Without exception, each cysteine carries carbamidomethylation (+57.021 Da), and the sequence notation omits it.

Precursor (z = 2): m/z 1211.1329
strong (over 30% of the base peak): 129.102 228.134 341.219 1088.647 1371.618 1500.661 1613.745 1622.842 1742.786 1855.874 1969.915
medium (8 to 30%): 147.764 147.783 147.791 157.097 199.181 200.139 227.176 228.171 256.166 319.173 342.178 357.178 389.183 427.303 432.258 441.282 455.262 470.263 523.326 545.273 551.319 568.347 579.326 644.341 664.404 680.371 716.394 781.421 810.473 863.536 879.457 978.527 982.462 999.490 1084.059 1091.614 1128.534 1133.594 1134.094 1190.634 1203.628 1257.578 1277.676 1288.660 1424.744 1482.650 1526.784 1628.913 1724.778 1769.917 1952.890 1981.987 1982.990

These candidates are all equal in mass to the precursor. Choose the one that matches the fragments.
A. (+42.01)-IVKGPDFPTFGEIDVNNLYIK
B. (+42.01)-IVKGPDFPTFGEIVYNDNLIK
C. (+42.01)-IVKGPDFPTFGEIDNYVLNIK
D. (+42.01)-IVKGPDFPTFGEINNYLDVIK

Choice B ((+42.01)-IVKGPDFPTFGEIVYNDNLIK). Tally of matched b and y ions: 9 for A, 11 for B, 9 for C and 9 for D.

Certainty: 0.99
Labelled peaks: y1-H2O (129.102); a2 (227.176); y6 (716.394); b7-H2O (781.421); y7 (879.457); y8 (978.527); y19++ (1084.059); y9 (1091.614); y20++ (1133.594); y20++ 13C (1134.094); y10-NH3 (1203.628); y11 (1277.676); y12 (1424.744); y14 (1622.842); y15 (1769.917); y17 (1981.987); y17 13C (1982.990)